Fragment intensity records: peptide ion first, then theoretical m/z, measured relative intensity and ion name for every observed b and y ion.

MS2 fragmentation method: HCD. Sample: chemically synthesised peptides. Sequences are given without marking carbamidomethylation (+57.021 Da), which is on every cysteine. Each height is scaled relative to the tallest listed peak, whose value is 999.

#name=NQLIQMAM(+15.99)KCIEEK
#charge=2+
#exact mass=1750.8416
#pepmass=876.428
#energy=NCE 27
147.11; 147 = y1
243.11; 999 = b2
276.16; 430 = y2
356.19; 993 = b3
405.20; 209 = y3
469.28; 206 = b4
678.31; 193 = y5
698.84; 302 = y11(2+)
755.38; 408 = y12(2+)
806.41; 261 = y6
1155.52; 316 = y9
1283.58; 504 = y10
1396.66; 284 = y11
1476.70; 279 = b12
1509.75; 143 = y12
END

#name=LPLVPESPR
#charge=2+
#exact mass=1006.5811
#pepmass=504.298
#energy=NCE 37
175.12; 20 = y1
211.14; 608 = b2
272.17; 33 = y2
293.15; 65 = y5(2+)
324.23; 131 = b3
342.69; 10 = y6(2+)
359.20; 121 = y3
423.30; 36 = b4
447.76; 19 = y8(2+)
488.25; 29 = y4
585.30; 999 = y5
684.37; 244 = y6
797.45; 237 = y7
894.50; 76 = y8
END

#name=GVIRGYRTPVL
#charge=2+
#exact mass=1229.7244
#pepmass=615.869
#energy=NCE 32
132.10; 208 = y1
157.10; 229 = b2
231.17; 62 = y2
242.16; 64 = b5(2+)
270.18; 135 = b3
328.22; 389 = y3
401.74; 634 = b7(2+)
426.28; 331 = b4
429.27; 147 = y4
452.26; 512 = b8(2+)
481.28; 120 = y8(2+)
500.79; 52 = b9(2+)
537.82; 220 = y9(2+)
550.32; 500 = b10(2+)
585.37; 147 = y5
587.36; 50 = y10(2+)
646.37; 136 = b6
748.44; 138 = y6
802.47; 97 = b7
805.46; 999 = y7
961.56; 25 = y8
END

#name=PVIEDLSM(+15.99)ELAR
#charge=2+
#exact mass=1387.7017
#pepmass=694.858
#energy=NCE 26
175.12; 85 = y1
197.13; 999 = b2
246.16; 121 = y2
310.21; 340 = b3
359.24; 70 = y3
439.26; 244 = b4
488.28; 70 = y4
540.26; 6 = y9(2+)
554.28; 228 = b5
596.80; 146 = y10(2+)
635.32; 98 = y5
646.33; 24 = y11(2+)
667.37; 120 = b6
722.35; 408 = y6
754.40; 31 = b7
835.43; 236 = y7
901.43; 12 = b8
950.46; 436 = y8
1030.48; 31 = b9
1079.50; 632 = y9
1143.56; 47 = b10
1192.59; 897 = y10
1214.60; 20 = b11
1291.66; 98 = y11
END

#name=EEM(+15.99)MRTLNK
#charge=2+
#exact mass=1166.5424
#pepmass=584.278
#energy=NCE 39
147.11; 999 = y1
259.09; 300 = b2
261.16; 909 = y2
374.24; 62 = y3
406.13; 113 = b3
455.24; 139 = y7(2+)
475.29; 175 = y4
519.76; 105 = y8(2+)
631.39; 250 = y5
693.27; 148 = b5
762.43; 415 = y6
794.32; 247 = b6
907.40; 223 = b7
909.46; 228 = y7
1021.44; 245 = b8
END

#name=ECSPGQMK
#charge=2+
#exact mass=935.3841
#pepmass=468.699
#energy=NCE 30
147.11; 343 = y1
278.15; 76 = y2
280.65; 460 = y5(2+)
290.08; 106 = b2
404.18; 83 = y7(2+)
463.23; 274 = y4
560.29; 999 = y5
647.32; 716 = y6
END

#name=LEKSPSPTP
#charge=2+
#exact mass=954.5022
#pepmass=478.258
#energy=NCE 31
116.07; 999 = y1
243.13; 141 = b2
370.20; 111 = b7(2+)
420.73; 143 = b8(2+)
713.38; 195 = y7
840.45; 165 = b8
END

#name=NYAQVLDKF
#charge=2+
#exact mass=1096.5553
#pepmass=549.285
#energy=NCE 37
166.09; 505 = y1
278.11; 947 = b2
294.18; 999 = y2
349.15; 595 = b3
409.21; 623 = y3
477.21; 123 = b4
522.29; 624 = y4
576.28; 64 = b5
621.36; 386 = y5
749.42; 182 = y6
820.46; 624 = y7
END

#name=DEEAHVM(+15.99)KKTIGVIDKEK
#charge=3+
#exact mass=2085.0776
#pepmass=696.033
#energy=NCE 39
147.11; 672 = y1
245.08; 999 = b2
276.16; 270 = y2
374.12; 356 = b3
404.25; 373 = y3
445.16; 59 = b4
519.28; 255 = y4
582.22; 518 = b5
632.36; 215 = y5
681.28; 231 = b6
731.43; 77 = y6
788.45; 381 = y7
901.54; 169 = y8
1002.58; 220 = y9
END

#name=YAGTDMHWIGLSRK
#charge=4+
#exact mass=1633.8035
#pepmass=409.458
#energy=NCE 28
147.11; 114 = y1
195.63; 17 = y3(2+)
235.11; 199 = b2
252.17; 37 = y4(2+)
280.68; 93 = y5(2+)
292.13; 451 = b3
303.21; 27 = y2
332.86; 51 = y8(3+)
337.22; 30 = y6(2+)
376.54; 87 = y9(3+)
390.25; 270 = y3
414.89; 23 = y10(3+)
430.26; 100 = y7(2+)
448.57; 204 = y11(3+)
467.57; 187 = y12(3+)
491.25; 41 = y13(3+)
498.79; 391 = y8(2+)
503.33; 150 = y4
560.35; 999 = y5
564.31; 673 = y9(2+)
621.82; 702 = y10(2+)
672.35; 361 = y11(2+)
673.44; 300 = y6
700.86; 540 = y12(2+)
859.51; 231 = y7
996.57; 35 = y8
END

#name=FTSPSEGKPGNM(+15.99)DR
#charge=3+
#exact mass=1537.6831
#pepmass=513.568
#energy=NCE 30
175.12; 125 = y1
249.12; 278 = b2
290.15; 22 = y2
336.16; 8 = b3
353.15; 152 = y6(2+)
417.20; 37 = y7(2+)
433.21; 8 = b4
437.18; 6 = y3
445.71; 120 = y8(2+)
510.23; 126 = y9(2+)
551.22; 13 = y4
553.75; 444 = y10(2+)
602.27; 999 = y11(2+)
608.25; 44 = y5
645.79; 952 = y12(2+)
696.31; 220 = y13(2+)
705.30; 798 = y6
706.30; 217 = b7
833.39; 25 = y7
834.40; 8 = b8
890.41; 103 = y8
1019.46; 28 = y9
1106.49; 47 = y10
1203.54; 8 = y11
END

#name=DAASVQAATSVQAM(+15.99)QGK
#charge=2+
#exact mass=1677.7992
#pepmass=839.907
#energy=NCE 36
147.11; 158 = y1
187.07; 999 = b2
204.13; 220 = y2
258.11; 589 = b3
332.19; 302 = y3
345.14; 366 = b4
479.23; 503 = y4
550.27; 389 = y5
678.32; 136 = y6
777.39; 213 = y7
864.42; 284 = y8
965.47; 309 = y9
1036.51; 297 = y10
1107.55; 191 = y11
END

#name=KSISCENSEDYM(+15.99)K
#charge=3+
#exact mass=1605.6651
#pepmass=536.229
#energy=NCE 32
147.11; 632 = y1
216.13; 191 = b2
294.15; 321 = y2
329.22; 273 = b3
416.25; 148 = b4
453.70; 152 = b8(2+)
457.21; 272 = y3
572.24; 999 = y4
576.28; 483 = b5
701.28; 344 = y5
705.32; 396 = b6
788.31; 463 = y6
819.37; 220 = b7
END

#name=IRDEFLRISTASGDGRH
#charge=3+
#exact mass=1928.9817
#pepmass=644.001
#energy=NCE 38
156.08; 999 = y1
270.19; 38 = b2
369.20; 129 = y3
385.22; 56 = b3
465.76; 61 = b7(2+)
514.26; 54 = b4
628.28; 48 = y6
635.34; 66 = y12(2+)
661.33; 84 = b5
695.38; 21 = b12(2+)
708.87; 22 = y13(2+)
723.89; 38 = b13(2+)
773.39; 33 = y14(2+)
774.41; 27 = b6
781.40; 237 = b14(2+)
809.91; 38 = b15(2+)
830.91; 23 = y15(2+)
END